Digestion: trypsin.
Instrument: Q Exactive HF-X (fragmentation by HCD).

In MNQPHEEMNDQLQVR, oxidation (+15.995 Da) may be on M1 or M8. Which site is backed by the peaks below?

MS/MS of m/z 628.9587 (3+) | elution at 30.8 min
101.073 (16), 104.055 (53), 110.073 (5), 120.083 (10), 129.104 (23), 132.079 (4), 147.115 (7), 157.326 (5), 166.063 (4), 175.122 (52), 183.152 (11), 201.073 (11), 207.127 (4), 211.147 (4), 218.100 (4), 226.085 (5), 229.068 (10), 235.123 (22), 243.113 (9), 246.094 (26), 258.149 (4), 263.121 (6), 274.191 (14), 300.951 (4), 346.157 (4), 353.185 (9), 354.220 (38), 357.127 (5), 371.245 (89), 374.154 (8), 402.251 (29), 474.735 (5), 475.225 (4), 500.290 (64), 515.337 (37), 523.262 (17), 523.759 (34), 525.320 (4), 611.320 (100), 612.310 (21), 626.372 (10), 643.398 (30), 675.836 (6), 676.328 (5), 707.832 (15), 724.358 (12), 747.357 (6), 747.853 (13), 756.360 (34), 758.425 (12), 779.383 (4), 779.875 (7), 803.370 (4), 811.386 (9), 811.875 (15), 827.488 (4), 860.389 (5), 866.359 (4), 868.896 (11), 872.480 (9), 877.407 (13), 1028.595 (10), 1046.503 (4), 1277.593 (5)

For b2 at 246.094, y11++ at 707.832 and y12++ at 756.360, M8 gives a match and placement on M1 gives none. The location is M8: MNQPHEEM[Oxidation]NDQLQVR.

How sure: almost certain, 99%
Explained peaks:
| m/z | ion |
|---|---|
| 175.122 | y1 |
| 274.191 | y2 |
| 402.251 | y3 |
| 515.337 | y4 |
| 643.398 | y5 |
| 758.425 | y6 |
| 1277.593 | y10 |
| 707.832 | y11++ |
| 756.360 | y12++ |
| 877.407 | y14++ |
| 246.094 | b2 |
| 374.154 | b3 |
| 866.359 | b7 |
| 626.372 | y5-NH3 |
| 675.836 | y11-CH4SO++ |
| 724.358 | y12-CH4SO++ |
| 747.357 | y12-H2O++ |
| 747.853 | y12-NH3++ |
| 811.386 | y13-H2O++ |
| 811.875 | y13-NH3++ |
| 868.896 | y14-NH3++ |
| 229.068 | b2-NH3 |
| 357.127 | b3-NH3 |
| 218.100 | a2 |
| 346.157 | a3 |
| 207.127 | internal-PH-CO |
| 235.123 | internal-PH |
| 243.113 | internal-NQ |
| 101.073 | immonium Q |
| 104.055 | immonium M |
| 110.073 | immonium H |